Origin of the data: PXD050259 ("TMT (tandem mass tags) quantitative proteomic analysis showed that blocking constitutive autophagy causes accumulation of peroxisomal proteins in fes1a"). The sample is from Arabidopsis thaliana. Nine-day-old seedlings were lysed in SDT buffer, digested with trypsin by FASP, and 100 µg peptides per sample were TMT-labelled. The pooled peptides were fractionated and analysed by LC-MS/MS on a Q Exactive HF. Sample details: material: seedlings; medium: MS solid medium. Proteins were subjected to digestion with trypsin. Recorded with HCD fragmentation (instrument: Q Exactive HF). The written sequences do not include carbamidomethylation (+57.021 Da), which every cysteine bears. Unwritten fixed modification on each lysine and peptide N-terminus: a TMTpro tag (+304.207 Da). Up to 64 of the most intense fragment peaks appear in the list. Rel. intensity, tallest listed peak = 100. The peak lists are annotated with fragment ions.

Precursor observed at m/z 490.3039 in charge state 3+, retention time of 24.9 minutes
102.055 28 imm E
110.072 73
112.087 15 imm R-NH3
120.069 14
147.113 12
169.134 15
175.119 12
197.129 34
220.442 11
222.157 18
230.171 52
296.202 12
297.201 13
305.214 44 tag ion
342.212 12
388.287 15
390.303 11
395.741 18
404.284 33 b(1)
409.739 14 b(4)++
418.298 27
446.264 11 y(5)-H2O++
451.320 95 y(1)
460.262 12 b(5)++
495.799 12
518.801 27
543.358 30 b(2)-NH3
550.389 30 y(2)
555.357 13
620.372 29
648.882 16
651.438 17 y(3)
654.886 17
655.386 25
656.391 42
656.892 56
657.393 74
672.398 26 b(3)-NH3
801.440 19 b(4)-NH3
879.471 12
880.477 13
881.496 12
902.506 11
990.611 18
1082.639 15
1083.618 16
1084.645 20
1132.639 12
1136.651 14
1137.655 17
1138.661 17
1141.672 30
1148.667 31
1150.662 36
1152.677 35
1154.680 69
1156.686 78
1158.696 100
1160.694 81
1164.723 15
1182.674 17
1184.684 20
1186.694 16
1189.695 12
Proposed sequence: VREETVK (confidence 98%)
PTMs: only the fixed ones | Calculated mass: 1467.8906 Da | Explained intensity: 21% | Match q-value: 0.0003 | Observed mass: 1467.890 Da | Order not shown by the fragments: R2-E4